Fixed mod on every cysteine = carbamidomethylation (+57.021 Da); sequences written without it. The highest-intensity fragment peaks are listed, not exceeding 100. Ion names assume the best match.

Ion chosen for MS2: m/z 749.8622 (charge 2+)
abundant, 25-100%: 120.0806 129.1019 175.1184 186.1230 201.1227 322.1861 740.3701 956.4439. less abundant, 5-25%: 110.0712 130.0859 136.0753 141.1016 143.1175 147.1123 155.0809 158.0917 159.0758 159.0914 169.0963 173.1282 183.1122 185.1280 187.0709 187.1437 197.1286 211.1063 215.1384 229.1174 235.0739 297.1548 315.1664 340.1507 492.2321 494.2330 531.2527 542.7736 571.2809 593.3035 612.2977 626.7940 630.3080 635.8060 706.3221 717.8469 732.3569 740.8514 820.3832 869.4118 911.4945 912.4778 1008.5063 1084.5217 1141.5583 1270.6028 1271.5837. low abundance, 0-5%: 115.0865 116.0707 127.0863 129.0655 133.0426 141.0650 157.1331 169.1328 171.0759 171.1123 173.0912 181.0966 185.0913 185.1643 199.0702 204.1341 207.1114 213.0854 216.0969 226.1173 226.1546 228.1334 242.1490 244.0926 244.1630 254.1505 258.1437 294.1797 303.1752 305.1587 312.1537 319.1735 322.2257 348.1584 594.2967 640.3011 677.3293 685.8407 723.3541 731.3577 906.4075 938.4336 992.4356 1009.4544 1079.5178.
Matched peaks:
| m/z | ion |
|---|---|
| 322.1861 | y2 |
| 956.4439 | y8 |
| 201.1227 | a2 |
| 175.1184 | y1 |
| 186.1230 | int(GK) |
| 120.0806 | imm(F) |
| 740.3701 | y6 |
| 1141.5583 | y10 |
| 229.1174 | b2 |
| 869.4118 | y7 |
| 494.2330 | y4 |
| 1270.6028 | y11 |
| 211.1063 | b2-H2O |
| 593.3035 | y5 |
| 740.8514 | parent-H2O++ |
| 635.8060 | y11++ |
| 297.1548 | int(EGK-H2O) |
| 158.0917 | y1-NH3 |
| 187.0709 | int(EG) |
| 571.2809 | y10++ |
| 340.1507 | b3-H2O |
| 542.7736 | y9++ |
| 612.2977 | b6-H2O |
| 626.7940 | y11-H2O++ |
| 159.0758 | int(EG-CO) |
| 630.3080 | b6 |
| 315.1664 | int(EGK) |
| 938.4336 | y8-H2O |
| 305.1587 | y2-NH3 |
Rank 1: EVEGKSEFVGDFR (99%)
Calculated monoisotopic mass: 1497.7100 Da; Bonds covered: 10 of 12; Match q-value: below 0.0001; Measured neutral mass: 1497.710 Da

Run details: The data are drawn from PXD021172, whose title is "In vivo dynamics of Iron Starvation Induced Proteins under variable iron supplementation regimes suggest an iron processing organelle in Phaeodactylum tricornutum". Species of origin: Phaeodactylum tricornutum. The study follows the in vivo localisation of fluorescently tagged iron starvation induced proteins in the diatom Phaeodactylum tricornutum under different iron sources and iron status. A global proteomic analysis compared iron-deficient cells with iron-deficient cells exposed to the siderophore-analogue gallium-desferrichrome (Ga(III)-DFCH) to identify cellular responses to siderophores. Recorded for this sample: material: cells. Protease: trypsin. Measured on Q Exactive Plus.